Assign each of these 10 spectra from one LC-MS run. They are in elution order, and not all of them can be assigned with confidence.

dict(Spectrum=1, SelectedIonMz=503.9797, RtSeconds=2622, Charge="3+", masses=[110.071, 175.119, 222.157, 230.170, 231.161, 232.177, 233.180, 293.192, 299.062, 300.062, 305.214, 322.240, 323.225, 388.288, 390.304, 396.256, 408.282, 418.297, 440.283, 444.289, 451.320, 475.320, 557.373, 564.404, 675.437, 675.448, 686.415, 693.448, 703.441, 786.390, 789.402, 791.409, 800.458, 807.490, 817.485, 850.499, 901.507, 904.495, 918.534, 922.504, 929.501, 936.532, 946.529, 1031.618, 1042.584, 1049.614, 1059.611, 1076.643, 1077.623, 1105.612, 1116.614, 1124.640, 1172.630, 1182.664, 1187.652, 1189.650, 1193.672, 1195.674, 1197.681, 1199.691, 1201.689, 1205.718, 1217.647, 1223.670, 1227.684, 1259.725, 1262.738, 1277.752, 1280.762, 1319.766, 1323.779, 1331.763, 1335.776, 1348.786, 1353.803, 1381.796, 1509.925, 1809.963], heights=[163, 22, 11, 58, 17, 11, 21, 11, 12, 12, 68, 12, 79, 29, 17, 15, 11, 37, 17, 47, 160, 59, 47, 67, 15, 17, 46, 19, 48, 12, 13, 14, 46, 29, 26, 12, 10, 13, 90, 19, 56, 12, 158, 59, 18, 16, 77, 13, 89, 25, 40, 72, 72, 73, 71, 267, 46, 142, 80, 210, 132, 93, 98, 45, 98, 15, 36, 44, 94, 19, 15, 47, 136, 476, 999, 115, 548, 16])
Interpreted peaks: 451.320 y1 +K[+304.2071], 564.404 y2 +I, 693.448 y3 +E, 1049.614 y6 +VEQ, 231.161 b1^2+ +[+304.2071]-R, 817.485 b4 +VEQ, 946.529 b5 +E, 1059.611 b6 +I, 675.437 y3-18, 800.458 b4-17, 929.501 b5-17, 1042.584 b6-17, 918.534 a5, 1031.618 a6, 1509.925 precursor, 305.214 cleaved tag
Matches:
- [+304.2071]-RVEQEIK[+304.2071] (confidence 0.50)

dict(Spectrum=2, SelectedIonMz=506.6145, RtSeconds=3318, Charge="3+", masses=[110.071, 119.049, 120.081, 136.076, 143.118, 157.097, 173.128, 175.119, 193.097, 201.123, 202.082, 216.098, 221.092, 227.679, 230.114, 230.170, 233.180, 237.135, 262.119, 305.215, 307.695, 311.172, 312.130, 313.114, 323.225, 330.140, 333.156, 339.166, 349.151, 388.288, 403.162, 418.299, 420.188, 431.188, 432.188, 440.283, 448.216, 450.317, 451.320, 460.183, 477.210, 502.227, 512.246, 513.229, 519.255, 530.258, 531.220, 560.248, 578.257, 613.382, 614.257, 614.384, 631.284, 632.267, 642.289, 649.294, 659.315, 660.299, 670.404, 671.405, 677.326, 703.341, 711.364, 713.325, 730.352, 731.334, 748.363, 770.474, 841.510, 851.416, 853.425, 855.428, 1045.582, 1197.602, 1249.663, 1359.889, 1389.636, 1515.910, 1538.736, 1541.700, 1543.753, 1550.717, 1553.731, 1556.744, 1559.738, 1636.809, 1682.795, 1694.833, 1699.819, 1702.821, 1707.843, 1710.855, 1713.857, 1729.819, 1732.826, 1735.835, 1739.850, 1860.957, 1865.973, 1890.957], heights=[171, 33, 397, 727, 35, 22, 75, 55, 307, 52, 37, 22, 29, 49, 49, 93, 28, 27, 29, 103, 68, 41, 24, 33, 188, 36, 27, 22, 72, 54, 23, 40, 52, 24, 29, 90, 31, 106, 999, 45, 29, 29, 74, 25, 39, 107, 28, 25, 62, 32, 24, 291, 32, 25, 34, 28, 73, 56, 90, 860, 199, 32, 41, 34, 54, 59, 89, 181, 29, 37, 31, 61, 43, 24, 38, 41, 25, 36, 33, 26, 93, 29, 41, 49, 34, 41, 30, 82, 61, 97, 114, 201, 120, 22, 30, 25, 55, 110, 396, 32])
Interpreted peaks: 451.320 y1 +K[+304.2071], 614.384 y2 +Y, 307.695 y2^2+, 671.405 y3 +G, 770.474 y4 +V, 841.510 y5 +A, 201.123 b2 +VT, 530.258 b5 +QSN, 677.326 b6 +F, 748.363 b7 +A, 311.172 b3-18, 512.246 b5-18, 513.229 b5-17, 659.315 b6-18, 660.299 b6-17, 730.352 b7-18, 731.334 b7-17, 173.128 a2, 157.097 internal-VG, 193.097 internal-GY-28, 202.082 internal-SN, 216.098 internal-QS, 221.092 internal-GY, 230.114 internal-TQ, 262.119 internal-NF, 312.130 internal-QSN-18, 330.140 internal-QSN, 333.156 internal-NFA, 349.151 internal-SNF, 420.188 internal-SNFA, 431.188 internal-TQSN, 477.210 internal-QSNF, 120.081 imm F, 136.076 imm Y, 305.215 cleaved tag
Matches:
- VTQSNFAVGYK[+304.2071] (confidence 0.99)
PTMs: a TMTpro tag on K11; Calculated mass: 1516.8210 Da; Share of listed intensity explained: 59%; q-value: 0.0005; Residues whose order the peaks leave open: V1-T2, Q3-N5

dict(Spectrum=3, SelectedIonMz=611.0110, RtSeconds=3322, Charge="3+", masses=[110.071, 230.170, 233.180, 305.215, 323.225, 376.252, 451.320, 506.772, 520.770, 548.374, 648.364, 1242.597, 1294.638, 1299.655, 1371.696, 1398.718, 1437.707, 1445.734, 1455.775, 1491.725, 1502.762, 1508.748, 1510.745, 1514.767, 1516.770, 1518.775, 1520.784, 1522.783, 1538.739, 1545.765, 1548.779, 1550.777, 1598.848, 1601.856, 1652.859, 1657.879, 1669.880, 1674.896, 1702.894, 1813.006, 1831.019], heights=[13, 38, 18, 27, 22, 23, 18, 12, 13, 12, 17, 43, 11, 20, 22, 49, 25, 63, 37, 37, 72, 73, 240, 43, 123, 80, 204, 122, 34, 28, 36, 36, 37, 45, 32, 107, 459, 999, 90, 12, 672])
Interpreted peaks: 451.320 y1 +K[+304.2071], 548.374 y2 +P, 1455.775 y11, 376.252 b1 +[+304.2071]-A, 648.364 b4 +TGN, 1831.019 precursor, 305.215 cleaved tag
Matches:
- [+304.2071]-ATGNLQEVSGPK[+304.2071] with a sodium ion in place of a proton (+21.982 Da) (unlocalised) (confidence 0.40)

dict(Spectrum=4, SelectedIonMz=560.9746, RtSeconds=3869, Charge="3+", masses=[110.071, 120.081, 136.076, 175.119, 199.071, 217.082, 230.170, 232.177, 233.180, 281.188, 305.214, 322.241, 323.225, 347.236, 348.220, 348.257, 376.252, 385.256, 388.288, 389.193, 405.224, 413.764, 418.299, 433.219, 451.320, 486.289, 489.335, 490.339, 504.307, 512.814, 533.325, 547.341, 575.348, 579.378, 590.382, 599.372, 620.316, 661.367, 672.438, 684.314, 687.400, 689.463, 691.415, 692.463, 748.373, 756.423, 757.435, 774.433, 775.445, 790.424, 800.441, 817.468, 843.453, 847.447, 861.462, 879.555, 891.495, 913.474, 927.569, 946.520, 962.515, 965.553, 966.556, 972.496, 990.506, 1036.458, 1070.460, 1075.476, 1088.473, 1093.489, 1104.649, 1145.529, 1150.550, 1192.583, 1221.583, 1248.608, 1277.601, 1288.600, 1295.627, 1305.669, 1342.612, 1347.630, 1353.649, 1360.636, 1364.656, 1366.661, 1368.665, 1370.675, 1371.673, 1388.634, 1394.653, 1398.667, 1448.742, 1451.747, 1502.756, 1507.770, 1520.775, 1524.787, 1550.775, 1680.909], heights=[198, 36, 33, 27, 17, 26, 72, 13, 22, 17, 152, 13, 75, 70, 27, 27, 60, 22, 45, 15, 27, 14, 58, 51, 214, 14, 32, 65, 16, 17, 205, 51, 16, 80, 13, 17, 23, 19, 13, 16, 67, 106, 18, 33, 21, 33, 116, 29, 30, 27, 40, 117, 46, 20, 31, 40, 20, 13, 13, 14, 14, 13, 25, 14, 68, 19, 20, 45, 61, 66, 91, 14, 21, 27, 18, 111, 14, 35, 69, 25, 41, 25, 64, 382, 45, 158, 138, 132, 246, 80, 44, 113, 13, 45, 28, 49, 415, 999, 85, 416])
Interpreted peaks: 451.320 y1 +K[+304.2071], 790.424 y4 +STE[+21.9819], 990.506 y6 +AE, 1192.583 y8 +AM, 1305.669 y9 +L, 376.252 b1 +[+304.2071]-A, 489.335 b2 +L, 691.415 b4 +AM, 891.495 b6 +AE, 972.496 y6-18, 348.257 a1, 1680.909 precursor, 305.214 cleaved tag
Matches:
- [+304.2071]-ALAMAESTEK[+304.2071] with a sodium ion in place of a proton (+21.982 Da) (unlocalised) (confidence 0.30)

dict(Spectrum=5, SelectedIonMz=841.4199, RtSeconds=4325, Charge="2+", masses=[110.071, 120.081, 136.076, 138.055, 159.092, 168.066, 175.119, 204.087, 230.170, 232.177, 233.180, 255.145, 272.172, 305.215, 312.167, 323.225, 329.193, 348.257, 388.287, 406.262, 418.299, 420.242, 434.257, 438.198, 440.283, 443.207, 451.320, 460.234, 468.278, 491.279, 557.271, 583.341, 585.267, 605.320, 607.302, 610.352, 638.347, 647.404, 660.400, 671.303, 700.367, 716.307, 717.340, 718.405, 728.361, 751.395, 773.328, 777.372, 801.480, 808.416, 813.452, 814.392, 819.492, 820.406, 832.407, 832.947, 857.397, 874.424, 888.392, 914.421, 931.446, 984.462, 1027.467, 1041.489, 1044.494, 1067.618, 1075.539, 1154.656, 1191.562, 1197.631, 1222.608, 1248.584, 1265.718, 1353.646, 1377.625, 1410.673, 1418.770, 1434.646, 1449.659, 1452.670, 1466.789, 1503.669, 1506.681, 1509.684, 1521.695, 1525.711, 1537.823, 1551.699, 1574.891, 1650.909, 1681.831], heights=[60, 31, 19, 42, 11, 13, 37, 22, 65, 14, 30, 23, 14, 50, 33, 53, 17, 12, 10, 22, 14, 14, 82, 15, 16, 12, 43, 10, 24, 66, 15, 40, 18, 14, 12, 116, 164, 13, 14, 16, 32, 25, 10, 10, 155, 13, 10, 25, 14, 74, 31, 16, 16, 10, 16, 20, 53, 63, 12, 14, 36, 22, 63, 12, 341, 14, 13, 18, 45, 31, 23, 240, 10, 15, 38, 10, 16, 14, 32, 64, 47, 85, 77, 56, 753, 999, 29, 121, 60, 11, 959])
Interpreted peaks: 175.119 y1 +R, 272.172 y2 +P, 329.193 y3 +G, 460.234 y4 +M, 607.302 y5 +F, 777.372 y7 +P[+15.9949]G, 874.424 y8 +P, 931.446 y9 +G, 1044.494 y10 +P[+15.9949], 1191.562 y11 +F, 1248.584 y12 +G, 434.257 b1 +[+304.2071]-E, 491.279 b2 +G, 638.347 b3 +F, 751.395 b4 +P[+15.9949], 808.416 b5 +G, 1075.539 b8 +PP[+15.9949]G, 1222.608 b9 +F, 1353.646 b10 +M, 1410.673 b11 +G, 255.145 y2-17, 312.167 y3-17, 443.207 y4-17, 857.397 y8-17, 914.421 y9-17, 1027.467 y10-17, 406.262 a1, 610.352 a3, 1681.831 precursor, 438.198 internal-P[+15.9949]GPP[+15.9949]G, 585.267 internal-P[+15.9949]GPP[+15.9949]GF, 120.081 imm F, 305.215 cleaved tag
Matches:
- [+304.2071]-EGFP[+15.9949]GPP[+15.9949]GFMGPR (confidence 0.75)

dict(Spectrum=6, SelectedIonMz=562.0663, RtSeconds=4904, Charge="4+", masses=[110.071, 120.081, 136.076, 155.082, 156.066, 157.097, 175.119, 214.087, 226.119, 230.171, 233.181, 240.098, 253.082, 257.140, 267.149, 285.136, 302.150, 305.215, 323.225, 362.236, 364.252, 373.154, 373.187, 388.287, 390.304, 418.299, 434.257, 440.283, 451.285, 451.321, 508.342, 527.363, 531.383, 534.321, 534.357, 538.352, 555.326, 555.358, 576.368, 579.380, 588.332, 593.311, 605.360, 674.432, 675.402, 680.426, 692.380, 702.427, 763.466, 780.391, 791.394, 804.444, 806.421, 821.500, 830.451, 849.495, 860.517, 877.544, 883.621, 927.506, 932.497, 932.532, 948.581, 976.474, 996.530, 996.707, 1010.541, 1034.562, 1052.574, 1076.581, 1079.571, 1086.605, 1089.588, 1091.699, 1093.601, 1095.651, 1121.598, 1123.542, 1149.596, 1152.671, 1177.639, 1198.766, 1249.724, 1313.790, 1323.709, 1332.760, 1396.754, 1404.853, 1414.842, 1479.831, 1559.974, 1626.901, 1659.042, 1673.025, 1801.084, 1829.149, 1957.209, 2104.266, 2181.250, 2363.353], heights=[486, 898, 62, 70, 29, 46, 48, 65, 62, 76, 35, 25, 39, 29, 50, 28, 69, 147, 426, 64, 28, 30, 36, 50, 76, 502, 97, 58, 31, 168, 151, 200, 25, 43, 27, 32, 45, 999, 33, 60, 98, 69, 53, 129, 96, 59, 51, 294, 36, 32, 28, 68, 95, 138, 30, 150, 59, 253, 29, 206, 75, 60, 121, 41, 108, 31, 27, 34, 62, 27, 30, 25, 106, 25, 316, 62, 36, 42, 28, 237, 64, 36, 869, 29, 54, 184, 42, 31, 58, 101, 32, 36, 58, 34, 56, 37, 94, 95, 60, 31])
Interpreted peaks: 451.321 y1 +K[+304.2071], 508.342 y2 +G, 579.380 y3 +A, 680.426 y4 +T, 1052.574 y7 +PQM[+15.9949], 434.257 b1 +[+304.2071]-E, 675.402 b3 +QI, 804.444 b4 +E, 932.497 b5 +Q, 1079.571 b6 +F, 763.466 y5-64, 1034.562 y7-18, 534.321 a2, 120.081 imm F, 305.215 cleaved tag
Matches:
- [+304.2071]-EQIEQFIPQM[+15.9949]TAGK[+304.2071] selected as M+1 (confidence 0.85)
PTMs: a TMTpro tag on the N-terminus, oxidation on M10 and a TMTpro tag on K14; Calculated mass: 2243.2117 Da; Share of listed intensity explained: 19%; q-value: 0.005; Residues whose order the peaks leave open: Q2-I3, P8-M10

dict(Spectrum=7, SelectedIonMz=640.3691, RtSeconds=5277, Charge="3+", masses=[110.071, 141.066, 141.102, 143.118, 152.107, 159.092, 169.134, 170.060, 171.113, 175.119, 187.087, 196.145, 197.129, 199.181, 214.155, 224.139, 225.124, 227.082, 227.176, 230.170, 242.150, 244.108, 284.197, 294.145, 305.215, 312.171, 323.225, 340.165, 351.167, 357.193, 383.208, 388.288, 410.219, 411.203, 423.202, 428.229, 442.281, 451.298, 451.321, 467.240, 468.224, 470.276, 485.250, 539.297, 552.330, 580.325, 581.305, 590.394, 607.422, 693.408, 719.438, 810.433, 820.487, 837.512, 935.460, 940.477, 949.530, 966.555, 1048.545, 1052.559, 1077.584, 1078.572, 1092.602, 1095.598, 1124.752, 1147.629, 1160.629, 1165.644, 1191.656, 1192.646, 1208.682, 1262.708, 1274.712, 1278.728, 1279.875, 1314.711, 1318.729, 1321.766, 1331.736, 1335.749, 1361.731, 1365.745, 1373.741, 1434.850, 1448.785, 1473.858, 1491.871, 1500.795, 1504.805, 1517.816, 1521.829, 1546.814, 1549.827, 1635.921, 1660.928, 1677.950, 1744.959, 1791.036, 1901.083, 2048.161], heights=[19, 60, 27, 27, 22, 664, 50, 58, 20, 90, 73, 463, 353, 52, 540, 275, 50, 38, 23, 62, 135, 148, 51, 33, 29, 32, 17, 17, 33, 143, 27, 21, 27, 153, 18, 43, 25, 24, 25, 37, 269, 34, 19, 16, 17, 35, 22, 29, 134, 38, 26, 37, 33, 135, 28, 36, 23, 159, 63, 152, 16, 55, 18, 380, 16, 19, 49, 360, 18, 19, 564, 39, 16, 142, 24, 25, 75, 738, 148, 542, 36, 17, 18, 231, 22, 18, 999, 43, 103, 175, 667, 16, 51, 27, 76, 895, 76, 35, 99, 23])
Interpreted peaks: 175.119 y1 +R, 607.422 y2 +K[+304.2071], 837.512 y4 +TE, 966.555 y5 +E, 1095.598 y6 +E, 1208.682 y7 +I, 1321.766 y8 +L, 1434.850 y9 +L, 1491.871 y10 +G, 1677.950 y11 +W, 1791.036 y12 +L, 242.150 b2 +QL, 428.229 b3 +W, 485.250 b4 +G, 590.394 y2-17, 719.438 y3-17, 820.487 y4-17, 949.530 y5-17, 1077.584 y6-18, 1078.572 y6-17, 539.297 y6-18^2+, 1191.656 y7-17, 1473.858 y10-18, 1660.928 y11-17, 224.139 b2-18, 225.124 b2-17, 410.219 b3-18, 411.203 b3-17, 467.240 b4-18, 468.224 b4-17, 580.325 b5-18, 581.305 b5-17, 693.408 b6-18, 214.155 a2, 143.118 internal-GL-28, 171.113 internal-GL, 199.181 internal-LL-28, 227.176 internal-LL, 244.108 internal-WG, 284.197 internal-GLL, 357.193 internal-LWG, 470.276 internal-LWGL, 159.092 imm W, 305.215 cleaved tag
Matches:
- QLWGLLIEETEK[+304.2071]R (confidence 0.99)
PTMs: a TMTpro tag on K12; Calculated mass: 1918.0849 Da; Share of listed intensity explained: 62%; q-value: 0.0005; Residues whose order the peaks leave open: T10-E11

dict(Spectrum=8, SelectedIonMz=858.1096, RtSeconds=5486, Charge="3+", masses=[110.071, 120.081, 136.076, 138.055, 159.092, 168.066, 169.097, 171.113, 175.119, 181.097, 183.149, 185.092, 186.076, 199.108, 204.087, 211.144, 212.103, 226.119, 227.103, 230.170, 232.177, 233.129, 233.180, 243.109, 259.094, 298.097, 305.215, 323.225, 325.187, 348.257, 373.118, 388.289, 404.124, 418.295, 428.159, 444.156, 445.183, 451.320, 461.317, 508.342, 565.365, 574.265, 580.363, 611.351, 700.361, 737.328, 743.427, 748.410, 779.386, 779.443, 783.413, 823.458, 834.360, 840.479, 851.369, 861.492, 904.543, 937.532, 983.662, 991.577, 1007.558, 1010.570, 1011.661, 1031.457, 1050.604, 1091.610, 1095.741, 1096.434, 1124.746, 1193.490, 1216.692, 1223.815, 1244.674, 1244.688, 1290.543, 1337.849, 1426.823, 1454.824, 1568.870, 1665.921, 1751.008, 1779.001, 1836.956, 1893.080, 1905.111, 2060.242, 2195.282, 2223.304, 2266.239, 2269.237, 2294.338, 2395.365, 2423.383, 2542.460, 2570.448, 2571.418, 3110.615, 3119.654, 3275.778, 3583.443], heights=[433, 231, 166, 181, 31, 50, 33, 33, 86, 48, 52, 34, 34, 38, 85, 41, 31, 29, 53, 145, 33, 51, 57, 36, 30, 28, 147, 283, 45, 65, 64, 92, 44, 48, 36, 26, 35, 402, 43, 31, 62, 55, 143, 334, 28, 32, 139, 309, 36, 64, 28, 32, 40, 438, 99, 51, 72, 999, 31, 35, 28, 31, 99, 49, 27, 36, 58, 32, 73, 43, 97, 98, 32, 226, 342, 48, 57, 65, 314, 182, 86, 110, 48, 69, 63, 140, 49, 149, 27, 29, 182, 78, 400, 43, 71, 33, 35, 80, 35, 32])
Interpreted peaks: 451.320 y1 +K[+304.2071], 580.363 y2 +E, 743.427 y3 +Y, 840.479 y4 +P, 937.532 y5 +P, 243.109 b2 +QN, 574.265 b5 +M[+15.9949]AI, 737.328 b6 +Y, 851.369 b7 +N, 823.458 y4-17, 373.118 b3-17, 444.156 b4-17, 1031.457 b9-18, 136.076 imm Y, 305.215 cleaved tag
Matches:
- QNM[+15.9949]AIYNPTMGVSVLPPYEK[+304.2071] (confidence 0.99)
PTMs: oxidation on M3 and a TMTpro tag on K20; Calculated mass: 2571.3038 Da; Share of listed intensity explained: 28%; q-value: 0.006; Residues whose order the peaks leave open: Q1-N2, M3-I5, P8-L15

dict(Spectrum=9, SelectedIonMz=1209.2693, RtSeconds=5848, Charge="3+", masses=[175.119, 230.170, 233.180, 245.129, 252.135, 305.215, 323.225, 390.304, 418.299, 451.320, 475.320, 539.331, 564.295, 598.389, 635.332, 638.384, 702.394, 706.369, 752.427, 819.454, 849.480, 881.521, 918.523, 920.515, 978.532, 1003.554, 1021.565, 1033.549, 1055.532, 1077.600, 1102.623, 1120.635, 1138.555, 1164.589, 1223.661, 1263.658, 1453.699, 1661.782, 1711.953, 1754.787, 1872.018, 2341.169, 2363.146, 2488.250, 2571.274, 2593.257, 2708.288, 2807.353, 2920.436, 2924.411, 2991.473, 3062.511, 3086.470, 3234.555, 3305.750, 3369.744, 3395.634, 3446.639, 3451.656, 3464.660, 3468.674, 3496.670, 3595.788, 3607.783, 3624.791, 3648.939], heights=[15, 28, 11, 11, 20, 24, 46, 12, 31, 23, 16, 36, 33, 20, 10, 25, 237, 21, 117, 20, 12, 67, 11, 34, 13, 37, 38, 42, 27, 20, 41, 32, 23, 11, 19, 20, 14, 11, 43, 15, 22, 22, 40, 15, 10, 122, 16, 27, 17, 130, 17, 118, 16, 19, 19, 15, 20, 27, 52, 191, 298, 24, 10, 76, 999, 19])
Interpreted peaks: -
Matches: none found

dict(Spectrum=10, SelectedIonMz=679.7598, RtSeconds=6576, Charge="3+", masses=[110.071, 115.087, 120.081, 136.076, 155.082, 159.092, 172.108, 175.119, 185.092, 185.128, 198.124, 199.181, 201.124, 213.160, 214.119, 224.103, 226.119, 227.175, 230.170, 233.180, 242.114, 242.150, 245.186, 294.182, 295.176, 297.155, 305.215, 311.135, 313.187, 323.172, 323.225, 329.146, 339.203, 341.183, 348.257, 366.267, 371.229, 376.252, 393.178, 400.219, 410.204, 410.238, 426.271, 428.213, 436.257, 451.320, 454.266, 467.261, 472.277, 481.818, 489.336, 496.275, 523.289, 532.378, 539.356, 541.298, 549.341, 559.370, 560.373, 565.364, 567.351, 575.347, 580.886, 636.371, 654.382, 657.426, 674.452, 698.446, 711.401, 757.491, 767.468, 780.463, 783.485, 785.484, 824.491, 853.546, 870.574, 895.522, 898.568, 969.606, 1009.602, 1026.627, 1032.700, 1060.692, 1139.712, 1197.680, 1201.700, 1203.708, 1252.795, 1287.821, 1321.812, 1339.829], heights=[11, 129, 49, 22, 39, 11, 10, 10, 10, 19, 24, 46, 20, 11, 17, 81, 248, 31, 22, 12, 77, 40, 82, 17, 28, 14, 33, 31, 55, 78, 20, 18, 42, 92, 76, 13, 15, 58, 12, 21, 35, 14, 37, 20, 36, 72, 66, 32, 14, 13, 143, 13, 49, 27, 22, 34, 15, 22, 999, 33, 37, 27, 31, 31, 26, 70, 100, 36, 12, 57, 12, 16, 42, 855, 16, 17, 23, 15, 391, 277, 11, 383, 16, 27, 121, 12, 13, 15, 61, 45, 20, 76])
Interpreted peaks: 245.186 y2 +LL, 698.446 y7, 376.252 b1 +[+304.2071]-A, 489.336 b2 +L, 560.373 b3 +A, 657.426 b4 +P, 785.484 b5 +Q, 898.568 b6 +L, 969.606 b7 +A, 1026.627 b8 +G, 1139.712 b9 +L, 1252.795 b10 +L, 1339.829 b11 +S, 227.175 y2-18, 767.468 b5-18, 1009.602 b8-17, 1321.812 b11-18, 348.257 a1, 532.378 a3, 757.491 a5, 870.574 a6, 155.082 internal-PG, 185.092 internal-SP, 185.128 internal-LA, 198.124 internal-PQ-28, 201.124 internal-LS, 213.160 internal-VL, 224.103 internal-SPG-18, 226.119 internal-PQ, 242.114 internal-SPG, 242.150 internal-QL, 297.155 internal-APQ, 313.187 internal-QLA, 329.146 internal-SPGS, 339.203 internal-PQL, 341.183 internal-PGSV, 371.229 internal-GLLS, 410.238 internal-LAPQ, 454.266 internal-PGSVL, 467.261 internal-PQLAG, 567.351 internal-PGSVLL, 305.215 cleaved tag
Matches:
- [+304.2071]-ALAPQLAGLLSPGSVLLL (confidence 0.99)
PTMs: a TMTpro tag on the N-terminus; Calculated mass: 2036.2570 Da; Share of listed intensity explained: 77%; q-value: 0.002; Residues whose order the peaks leave open: P12-L16

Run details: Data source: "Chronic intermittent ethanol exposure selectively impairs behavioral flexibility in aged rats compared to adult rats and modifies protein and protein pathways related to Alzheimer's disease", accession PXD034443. The analysed material came from Rattus norvegicus. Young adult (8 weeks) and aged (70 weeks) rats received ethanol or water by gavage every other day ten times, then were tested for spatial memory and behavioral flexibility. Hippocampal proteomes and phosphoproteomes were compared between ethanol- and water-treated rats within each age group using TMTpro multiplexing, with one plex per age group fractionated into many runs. Recorded for this sample: material: hippocampus; time: young adult (8 weeks old at start); tmt mix: ethanol gavage and water gavage rats; fraction: 2. enzyme=trypsin. MS used: Q Exactive HF.